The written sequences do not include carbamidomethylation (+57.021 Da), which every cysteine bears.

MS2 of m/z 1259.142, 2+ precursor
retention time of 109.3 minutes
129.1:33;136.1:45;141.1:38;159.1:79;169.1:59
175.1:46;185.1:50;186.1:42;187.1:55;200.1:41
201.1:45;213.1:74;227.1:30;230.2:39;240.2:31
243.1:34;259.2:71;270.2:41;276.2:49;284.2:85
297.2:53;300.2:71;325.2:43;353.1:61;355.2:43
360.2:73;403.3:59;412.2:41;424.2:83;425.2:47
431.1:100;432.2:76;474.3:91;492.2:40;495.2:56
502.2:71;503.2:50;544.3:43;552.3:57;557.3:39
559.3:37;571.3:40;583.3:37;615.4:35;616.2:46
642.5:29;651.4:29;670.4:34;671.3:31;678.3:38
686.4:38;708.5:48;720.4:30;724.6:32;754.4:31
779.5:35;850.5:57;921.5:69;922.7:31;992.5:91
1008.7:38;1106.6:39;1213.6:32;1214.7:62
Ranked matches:
- APDFAPATVGDEQLIAAAAYLWAR: confident
Explained intensity: 30%
Residues the ladder does not order: A1-P2, P6-A7, T8-I15, Y20-A23
Ion assignments: 136.1 is Imm-Y, 141.1 is a2, 159.1 is Imm-W, 169.1 is b2, 175.1 is y1, 284.2 is b3, 431.1 is b4, 502.2 is b5, 642.5 is a7, 670.4 is b7, 708.5 is y5, 779.5 is y6, 850.5 is y7, 921.5 is y8, 922.7 is y8 isotope, 992.5 is y9, 1008.7 is y19 2+

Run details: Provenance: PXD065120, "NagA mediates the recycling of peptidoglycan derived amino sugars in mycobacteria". Species of origin: Mycolicibacterium smegmatis. Recorded for this sample: material: whole cells; medium: Middlebrook 7H9; time: mid-exponential phase (OD600 0.8); genotype: nagA deletion mutant. The protease used was trypsin. The peptides were measured on Orbitrap Fusion. The fragment scans are low resolution (about ±0.5 m/z).